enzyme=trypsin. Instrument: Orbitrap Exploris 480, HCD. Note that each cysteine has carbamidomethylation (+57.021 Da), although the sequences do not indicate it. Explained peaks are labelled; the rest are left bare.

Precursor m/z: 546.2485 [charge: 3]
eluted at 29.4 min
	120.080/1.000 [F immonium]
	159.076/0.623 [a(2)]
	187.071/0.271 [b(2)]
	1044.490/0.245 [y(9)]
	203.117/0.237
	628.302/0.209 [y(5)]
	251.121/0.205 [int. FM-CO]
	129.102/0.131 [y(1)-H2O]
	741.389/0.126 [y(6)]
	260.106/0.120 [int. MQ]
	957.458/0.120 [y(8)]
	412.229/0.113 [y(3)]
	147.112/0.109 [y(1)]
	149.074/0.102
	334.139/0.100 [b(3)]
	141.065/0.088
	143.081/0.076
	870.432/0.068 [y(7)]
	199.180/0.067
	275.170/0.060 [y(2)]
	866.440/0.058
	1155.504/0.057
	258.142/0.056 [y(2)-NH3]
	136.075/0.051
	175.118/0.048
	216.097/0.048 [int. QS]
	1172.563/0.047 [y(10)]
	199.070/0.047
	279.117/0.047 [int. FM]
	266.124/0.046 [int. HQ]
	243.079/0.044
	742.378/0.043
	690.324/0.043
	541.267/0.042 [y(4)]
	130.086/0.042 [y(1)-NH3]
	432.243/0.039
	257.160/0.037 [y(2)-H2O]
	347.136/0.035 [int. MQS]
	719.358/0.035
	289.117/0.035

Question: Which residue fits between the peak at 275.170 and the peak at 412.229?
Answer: Between the peaks lies a gap of 137.059, matching histidine (H), for which the residue mass is 137.059.

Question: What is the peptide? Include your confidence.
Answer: DAFMQSSELSEHQK
Conf.: 0.99

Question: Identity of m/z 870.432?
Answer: m/z 870.432 is due to y(7), that is, the last 7 residues (ELSEHQK), charge 1+.

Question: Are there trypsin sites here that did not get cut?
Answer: Zero missed sites.